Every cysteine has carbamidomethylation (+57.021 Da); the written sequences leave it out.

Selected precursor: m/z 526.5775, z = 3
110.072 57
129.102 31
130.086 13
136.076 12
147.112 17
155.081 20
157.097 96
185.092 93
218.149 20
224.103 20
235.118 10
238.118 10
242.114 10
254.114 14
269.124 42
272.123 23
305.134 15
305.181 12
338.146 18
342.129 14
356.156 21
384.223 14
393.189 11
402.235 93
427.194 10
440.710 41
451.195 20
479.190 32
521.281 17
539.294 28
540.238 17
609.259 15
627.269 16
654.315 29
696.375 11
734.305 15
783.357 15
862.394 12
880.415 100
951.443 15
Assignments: 110.072: immonium H | 129.102: y1-H2O | 130.086: y1-NH3 | 147.112: y1 | 155.081: internal PG | 157.097: a2 | 185.092: b2 | 218.149: y2 | 224.103: internal SPG-H2O | 235.118: internal HP | 242.114: internal SPG | 254.114: b3-H2O | 269.124: internal PGN | 272.123: b3 | 305.181: y3 | 342.129: internal PED | 356.156: internal SPGN | 384.223: y4-H2O | 393.189: internal HPSA | 402.235: y4 | 427.194: internal PGNSA | 440.710: y8(2+) | 479.190: internal PEDH | 521.281: y5-H2O | 539.294: y5 | 540.238: b6 | 609.259: b7-H2O | 627.269: b7 | 654.315: y6 | 783.357: y7 | 862.394: y8-H2O | 880.415: y8 | 951.443: y9
Rank 1: SPSPGNSAPEDHPSAK (confidence 0.98)
Calculated monoisotopic mass: 1576.7118 Da; Mass error: -0.7 ppm; Matched intensity: 91%; Bonds covered: 12 of 15; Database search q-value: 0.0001; Source protein: NAD binding Rossmann fold oxidoreductase (NCU08882, Q7S754); Residues: 41-56; Species: Neurospora crassa; Observed mass: 1576.711 Da; Order not shown by the fragments: S1-P2, P4-N6

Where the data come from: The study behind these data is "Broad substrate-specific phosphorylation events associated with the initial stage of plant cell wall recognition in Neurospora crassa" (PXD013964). Organism(s): Neurospora crassa. Recorded for this sample: strain: FGSC 2489; genotype: wild type; medium: Vogel's salts, pre-grown on 2% sucrose; treatment: glucomannodextrins; dose: 2 mM; time: 2 minute. Cleaved with trypsin. Instrument of acquisition: Q Exactive.